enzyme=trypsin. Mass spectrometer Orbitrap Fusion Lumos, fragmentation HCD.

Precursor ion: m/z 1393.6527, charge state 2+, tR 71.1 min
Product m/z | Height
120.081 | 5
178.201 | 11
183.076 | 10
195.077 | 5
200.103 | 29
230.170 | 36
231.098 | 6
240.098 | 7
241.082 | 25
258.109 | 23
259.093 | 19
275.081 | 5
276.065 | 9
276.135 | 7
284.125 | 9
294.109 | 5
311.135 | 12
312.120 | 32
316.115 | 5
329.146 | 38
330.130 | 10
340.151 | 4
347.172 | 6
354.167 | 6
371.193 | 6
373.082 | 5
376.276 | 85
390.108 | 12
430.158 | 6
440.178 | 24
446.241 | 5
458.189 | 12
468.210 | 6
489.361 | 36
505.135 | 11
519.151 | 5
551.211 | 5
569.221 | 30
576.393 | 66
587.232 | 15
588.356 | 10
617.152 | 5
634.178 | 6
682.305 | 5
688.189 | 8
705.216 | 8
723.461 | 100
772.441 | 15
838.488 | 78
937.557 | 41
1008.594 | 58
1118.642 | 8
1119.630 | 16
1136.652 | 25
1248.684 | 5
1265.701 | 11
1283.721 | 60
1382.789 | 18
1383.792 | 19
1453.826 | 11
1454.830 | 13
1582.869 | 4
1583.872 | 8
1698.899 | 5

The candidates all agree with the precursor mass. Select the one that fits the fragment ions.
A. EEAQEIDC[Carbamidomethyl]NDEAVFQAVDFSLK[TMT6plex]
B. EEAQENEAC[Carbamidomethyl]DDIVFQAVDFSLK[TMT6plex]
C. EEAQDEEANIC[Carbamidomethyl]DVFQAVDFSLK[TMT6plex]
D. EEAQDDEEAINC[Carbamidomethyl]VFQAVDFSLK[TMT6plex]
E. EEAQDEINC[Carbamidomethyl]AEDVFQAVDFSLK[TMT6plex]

A, EEAQEIDC[Carbamidomethyl]NDEAVFQAVDFSLK[TMT6plex]. In terms of matched b and y ions, the counts are 16 for A, 14 for B, 13 for C, 13 for D and 13 for E.

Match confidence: near certain, 99%
What each peak is: y1 at 376.276 | y2 at 489.361 | y3 at 576.393 | y4 at 723.461 | y5 at 838.488 | y6 at 937.557 | y7 at 1008.594 | y8 at 1136.652 | y9 at 1283.721 | y10 at 1382.789 | y11 at 1453.826 | y12 at 1582.869 | b2 at 259.093 | b3 at 330.130 | b4 at 458.189 | b5 at 587.232 | y8-H2O at 1118.642 | y8-NH3 at 1119.630 | y9-H2O at 1265.701 | b2-H2O at 241.082 | b3-H2O at 312.120 | b4-H2O at 440.178 | b5-H2O at 569.221 | b6-H2O at 682.305 | a2 at 231.098 | AQ internal at 200.103 | QE-H2O internal at 240.098 | QE internal at 258.109 | C[Carbamidomethyl]N internal at 275.081 | DC[Carbamidomethyl] internal at 276.065 | FQ internal at 276.135 | EAQ-H2O internal at 311.135 | DEA internal at 316.115 | EAQ internal at 329.146 | FQA internal at 347.172 | QEI internal at 371.193 | DC[Carbamidomethyl]N internal at 390.108 | NDEA internal at 430.158 | AVFQ internal at 446.241 | DC[Carbamidomethyl]ND internal at 505.135 | C[Carbamidomethyl]NDE internal at 519.151 | imm F at 120.081 | cleaved tag at 230.170 | y10 iso1 at 1383.792 | y11 iso1 at 1454.830 | y12 iso1 at 1583.872